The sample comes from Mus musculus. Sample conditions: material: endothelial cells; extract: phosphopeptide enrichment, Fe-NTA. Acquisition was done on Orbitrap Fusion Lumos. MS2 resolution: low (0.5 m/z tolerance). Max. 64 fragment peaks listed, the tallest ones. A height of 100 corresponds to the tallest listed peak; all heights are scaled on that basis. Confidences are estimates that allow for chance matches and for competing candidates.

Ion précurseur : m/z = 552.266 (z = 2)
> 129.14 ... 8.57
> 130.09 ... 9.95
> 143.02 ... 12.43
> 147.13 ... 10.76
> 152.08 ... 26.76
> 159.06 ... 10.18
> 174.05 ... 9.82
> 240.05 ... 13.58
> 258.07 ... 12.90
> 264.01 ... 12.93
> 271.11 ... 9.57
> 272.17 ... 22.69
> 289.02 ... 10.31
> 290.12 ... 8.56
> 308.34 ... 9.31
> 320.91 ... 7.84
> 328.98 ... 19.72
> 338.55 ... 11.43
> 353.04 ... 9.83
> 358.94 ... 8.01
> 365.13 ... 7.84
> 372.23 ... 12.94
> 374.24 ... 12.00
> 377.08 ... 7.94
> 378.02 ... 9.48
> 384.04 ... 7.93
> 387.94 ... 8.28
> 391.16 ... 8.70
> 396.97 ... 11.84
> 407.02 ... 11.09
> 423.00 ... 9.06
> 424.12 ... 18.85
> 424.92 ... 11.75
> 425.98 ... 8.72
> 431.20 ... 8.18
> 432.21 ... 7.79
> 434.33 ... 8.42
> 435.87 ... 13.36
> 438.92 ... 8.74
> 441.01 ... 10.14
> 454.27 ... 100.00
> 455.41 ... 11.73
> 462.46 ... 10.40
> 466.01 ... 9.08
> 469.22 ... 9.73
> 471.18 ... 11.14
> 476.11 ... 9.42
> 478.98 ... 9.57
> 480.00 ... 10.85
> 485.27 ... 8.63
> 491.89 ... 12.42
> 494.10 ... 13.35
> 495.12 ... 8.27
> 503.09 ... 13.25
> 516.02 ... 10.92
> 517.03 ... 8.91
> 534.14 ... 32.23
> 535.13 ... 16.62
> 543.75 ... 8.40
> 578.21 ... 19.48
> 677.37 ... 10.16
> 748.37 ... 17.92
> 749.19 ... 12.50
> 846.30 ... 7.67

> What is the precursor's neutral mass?
First m/z − 1.00728, then × 2: 1102.517 Da.

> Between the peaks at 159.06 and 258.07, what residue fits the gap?
Gap: 99.01 | Match: valine (V) | Residue mass: 99.07

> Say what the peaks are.
147.13 is y(1); 159.06 is b(2); 240.05 is b(3)-H2O; 258.07 is b(3); 328.98 is b(4); 372.23 is y(3); 578.21 is y(5)-H3PO4; 677.37 is y(6)-H3PO4; 748.37 is y(7)-H3PO4; 846.30 is y(7)

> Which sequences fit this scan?
ASVAVHS(ph)PQK
Estimated probability: 99%

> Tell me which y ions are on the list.
y1, y3 and y7.

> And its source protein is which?
A-kinase anchor protein 10, mitochondrial (Akap10, O88845), residues 46 to 55.

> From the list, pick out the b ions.
b2, b3 and b4.

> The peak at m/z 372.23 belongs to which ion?
The identity of the m/z 372.23 peak is y(3): the last 3 residues (PQK), charge 1+.